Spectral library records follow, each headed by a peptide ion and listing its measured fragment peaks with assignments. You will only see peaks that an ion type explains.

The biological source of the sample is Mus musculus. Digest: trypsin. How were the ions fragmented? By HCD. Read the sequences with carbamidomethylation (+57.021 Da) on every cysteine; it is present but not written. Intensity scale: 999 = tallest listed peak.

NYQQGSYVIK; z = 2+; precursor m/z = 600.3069
84.045: 242 <imm(Q-NH3)>
84.081: 518 <imm(K-NH3)>
86.097: 614 <imm(L/I)>
87.056: 190 <a1>
101.071: 367 <imm(Q)>
129.102: 943 <y1-H2O>
130.086: 308 <y1-NH3>
136.076: 917 <imm(Y)>
147.113: 666 <y1>
250.118: 999 <a2>
260.197: 399 <y2>
278.112: 204 <b2>
406.170: 145 <b3>
452.746: 143 <y8-H2O^2>
666.381: 334 <y6>
777.408: 221 <y7-NH3>
794.432: 274 <y7>
905.465: 227 <y8-NH3>
922.501: 111 <y8>
How sure: 99%

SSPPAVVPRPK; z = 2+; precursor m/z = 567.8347
84.081: 152 <imm(K-NH3)>
129.102: 262 <y1-H2O>
130.086: 74 <y1-NH3>
147.113: 169 <y1>
226.155: 68 <y2-H2O>
244.165: 45 <y2>
266.150: 43 <int. PPA>
432.276: 215 <y8^2>
480.803: 999 <y9^2>
497.324: 90 <y4>
596.391: 83 <y5>
695.454: 68 <y6>
766.488: 51 <y7>
863.543: 180 <y8>
How sure: 99%